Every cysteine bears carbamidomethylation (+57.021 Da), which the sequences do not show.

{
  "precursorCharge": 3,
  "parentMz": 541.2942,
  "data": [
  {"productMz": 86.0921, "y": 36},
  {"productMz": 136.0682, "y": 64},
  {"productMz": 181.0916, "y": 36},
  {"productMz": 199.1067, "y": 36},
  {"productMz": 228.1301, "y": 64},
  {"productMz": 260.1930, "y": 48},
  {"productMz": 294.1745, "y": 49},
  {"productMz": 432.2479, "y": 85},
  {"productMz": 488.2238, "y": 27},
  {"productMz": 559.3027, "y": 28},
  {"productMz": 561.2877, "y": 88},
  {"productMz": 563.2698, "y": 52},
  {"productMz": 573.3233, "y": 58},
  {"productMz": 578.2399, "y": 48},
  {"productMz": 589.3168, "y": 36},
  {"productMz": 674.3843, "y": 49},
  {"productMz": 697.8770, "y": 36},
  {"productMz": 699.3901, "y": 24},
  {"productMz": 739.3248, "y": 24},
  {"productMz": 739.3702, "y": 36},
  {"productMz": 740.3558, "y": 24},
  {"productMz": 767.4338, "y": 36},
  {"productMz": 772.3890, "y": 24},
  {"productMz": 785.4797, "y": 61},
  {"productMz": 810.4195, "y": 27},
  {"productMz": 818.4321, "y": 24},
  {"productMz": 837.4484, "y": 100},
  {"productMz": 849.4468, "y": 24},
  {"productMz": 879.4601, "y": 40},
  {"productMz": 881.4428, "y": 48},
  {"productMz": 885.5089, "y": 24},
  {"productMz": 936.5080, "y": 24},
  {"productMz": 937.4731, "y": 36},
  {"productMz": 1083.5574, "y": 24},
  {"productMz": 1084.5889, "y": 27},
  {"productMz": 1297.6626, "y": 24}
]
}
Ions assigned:
* 260.1930 = y2
* 432.2479 = y4
* 561.2877 = y5
* 674.3843 = y6
* 837.4484 = y7
* 936.5080 = y8
* 1083.5574 = y9
* 697.8770 = y12(2+)
* 228.1301 = b2
* 767.4338 = b7-H2O
Proposed peptides:
1. NLPTIFVYLEGDIK | 0.99
Calculated monoisotopic mass: 1620.8763 Da | Mass error: -9.6 ppm | Share of listed intensity explained: 37% | Backbone bonds with an ion: 8 of 13 | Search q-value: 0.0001 | Protein match: Phosducin-like protein 3 (PDCL3, Q9H2J4) | Taxon: Homo sapiens | Precursor neutral mass: 1620.861 Da | Residues the ladder does not order: N1-L2, P3-I5, G11-D12, I13-K14

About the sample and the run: Sample origin: Homo sapiens. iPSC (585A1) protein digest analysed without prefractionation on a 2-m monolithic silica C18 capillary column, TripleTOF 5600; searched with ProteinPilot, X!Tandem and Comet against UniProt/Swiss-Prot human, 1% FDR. The protein sample was treated with trypsin for digestion. Instrument: TripleTOF 5600.